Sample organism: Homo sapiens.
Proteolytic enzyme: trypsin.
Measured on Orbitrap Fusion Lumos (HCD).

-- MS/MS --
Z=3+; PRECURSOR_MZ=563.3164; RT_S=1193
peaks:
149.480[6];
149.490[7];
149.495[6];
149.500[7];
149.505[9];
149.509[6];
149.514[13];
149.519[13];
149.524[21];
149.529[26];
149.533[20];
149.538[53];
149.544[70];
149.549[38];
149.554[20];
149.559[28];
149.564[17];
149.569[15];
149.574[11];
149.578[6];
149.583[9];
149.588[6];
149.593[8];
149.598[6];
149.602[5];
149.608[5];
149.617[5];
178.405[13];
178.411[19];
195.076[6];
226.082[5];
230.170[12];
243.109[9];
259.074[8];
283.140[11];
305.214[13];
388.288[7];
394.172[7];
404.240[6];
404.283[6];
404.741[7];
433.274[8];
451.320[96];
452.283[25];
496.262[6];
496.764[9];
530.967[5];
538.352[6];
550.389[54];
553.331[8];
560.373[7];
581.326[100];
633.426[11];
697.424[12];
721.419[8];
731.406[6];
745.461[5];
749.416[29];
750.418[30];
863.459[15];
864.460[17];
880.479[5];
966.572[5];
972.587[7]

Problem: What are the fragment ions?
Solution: y1 +K[TMTpro] 451.32, y2 +V 550.39, y3 +M[Oxidation] 697.42, b1 +[TMTpro]-F 452.28, b2 +E 581.33, b4 +PA 749.42, b5 +N 863.46, y3-CH4SO 633.43, b4-H2O 731.41, a2 553.33, a4 721.42, int(PAN) 283.14, tag ion 305.21

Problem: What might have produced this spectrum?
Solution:
- [TMTpro]-FEPANQM[Oxidation]VK[TMTpro]	99%

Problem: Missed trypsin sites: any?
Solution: None were missed.

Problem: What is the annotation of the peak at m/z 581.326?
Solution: The signal at m/z 581.326 is annotated b2: the first 2 residues (FE), charge 1+.

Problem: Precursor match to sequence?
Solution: The calculated m/z comes out at 563.3160, for an error of +0.8 ppm.

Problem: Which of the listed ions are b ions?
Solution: b1, b2, b4 and b5.